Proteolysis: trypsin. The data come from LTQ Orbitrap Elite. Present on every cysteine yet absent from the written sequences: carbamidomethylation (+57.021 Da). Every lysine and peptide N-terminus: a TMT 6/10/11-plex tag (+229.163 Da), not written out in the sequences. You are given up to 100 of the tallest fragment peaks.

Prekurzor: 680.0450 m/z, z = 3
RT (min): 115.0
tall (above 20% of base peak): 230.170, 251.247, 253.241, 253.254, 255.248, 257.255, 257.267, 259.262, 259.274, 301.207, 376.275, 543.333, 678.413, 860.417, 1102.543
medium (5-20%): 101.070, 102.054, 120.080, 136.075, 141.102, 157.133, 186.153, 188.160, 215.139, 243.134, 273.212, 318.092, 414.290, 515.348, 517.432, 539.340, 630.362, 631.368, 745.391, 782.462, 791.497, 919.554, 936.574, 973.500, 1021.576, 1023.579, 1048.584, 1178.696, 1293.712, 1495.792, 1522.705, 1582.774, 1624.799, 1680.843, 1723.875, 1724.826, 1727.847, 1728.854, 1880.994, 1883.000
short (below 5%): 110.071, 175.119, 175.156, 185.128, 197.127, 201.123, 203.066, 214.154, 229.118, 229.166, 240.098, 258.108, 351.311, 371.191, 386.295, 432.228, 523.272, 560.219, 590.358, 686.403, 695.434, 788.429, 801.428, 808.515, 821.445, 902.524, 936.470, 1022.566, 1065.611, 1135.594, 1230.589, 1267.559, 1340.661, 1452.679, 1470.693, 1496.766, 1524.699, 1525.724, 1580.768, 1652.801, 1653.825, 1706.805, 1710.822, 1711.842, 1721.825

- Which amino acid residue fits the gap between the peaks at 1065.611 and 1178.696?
  Peak-to-peak difference 113.085; matches leucine or isoleucine (L/I), residue mass 113.084.

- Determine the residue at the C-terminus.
  Lysine, symbol K.

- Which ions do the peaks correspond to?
  376.28 y1 | 695.43 y3 | 808.52 y4 | 936.57 y5 | 1065.61 y6 | 1178.70 y7 | 1495.79 y10 | 301.21 b1 | 414.29 b2 | 543.33 b3 | 630.36 b4 | 745.39 b5 | 860.42 b6 | 973.50 b7 | 1102.54 b8 | 1230.59 b9 | 678.41 y3-NH3 | 791.50 y4-NH3 | 919.55 y5-NH3 | 1048.58 y6-NH3 | 273.21 a1 | 386.30 a2 | 318.09 int SDD | 371.19 int LEQ | 101.07 immonium Q | 102.05 immonium E | 136.08 immonium Y | 230.17 intact tag

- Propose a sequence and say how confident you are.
  ALESDDLEQIYRK
ID confidence: 99%

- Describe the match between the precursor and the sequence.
  m/z calculated: 680.0455. Resulting error: -0.8 ppm.